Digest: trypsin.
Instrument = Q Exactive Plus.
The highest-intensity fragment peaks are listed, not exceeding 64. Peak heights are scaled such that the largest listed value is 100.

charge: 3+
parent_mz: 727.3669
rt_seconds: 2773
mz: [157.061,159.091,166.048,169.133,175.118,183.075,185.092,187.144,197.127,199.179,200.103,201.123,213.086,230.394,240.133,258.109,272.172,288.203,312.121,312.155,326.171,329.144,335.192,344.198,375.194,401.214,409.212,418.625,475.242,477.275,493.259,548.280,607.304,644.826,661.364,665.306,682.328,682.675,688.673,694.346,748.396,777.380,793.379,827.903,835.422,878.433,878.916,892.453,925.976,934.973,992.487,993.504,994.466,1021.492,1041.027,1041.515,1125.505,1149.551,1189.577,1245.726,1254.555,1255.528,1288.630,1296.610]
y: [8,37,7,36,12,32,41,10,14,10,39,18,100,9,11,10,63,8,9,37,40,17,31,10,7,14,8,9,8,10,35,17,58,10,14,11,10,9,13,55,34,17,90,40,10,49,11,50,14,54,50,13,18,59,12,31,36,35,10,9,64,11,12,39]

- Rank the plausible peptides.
  VPDLTTEKFQEVWNSASTK
How sure: 99%
Not ruled out: none found

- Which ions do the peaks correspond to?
  159.09 is imm. W | 169.13 is a2 | 185.09 is int(PD-28) | 197.13 is b2 | 213.09 is int(PD) | 258.11 is int(QE) | 312.16 is b3 | 326.17 is int(PDL) | 335.19 is y3 | 475.24 is y5-18 | 493.26 is y5 | 607.30 is y6 | 644.83 is b11^2 | 694.35 is b12^2 | 777.38 is y13^2 | 793.38 is y7 | 827.90 is y14^2 | 835.42 is b14-18^2 | 878.43 is y15^2 | 878.92 is b15-18^2 | 892.45 is y8 | 925.98 is y16-18^2 | 934.97 is y16^2 | 992.49 is y17^2 | 1021.49 is y9 | 1041.03 is y18^2 | 1149.55 is y10 | 1288.63 is b11 | 1296.61 is y11

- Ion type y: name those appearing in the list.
  y3, y5, y6, y7, y8, y9, y10, y11, y13, y14, y15, y16, y17 and y18.

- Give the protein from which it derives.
  Microneme protein 21 (TGRH88_042550, A0A7J6K0L7), residues 241 to 259.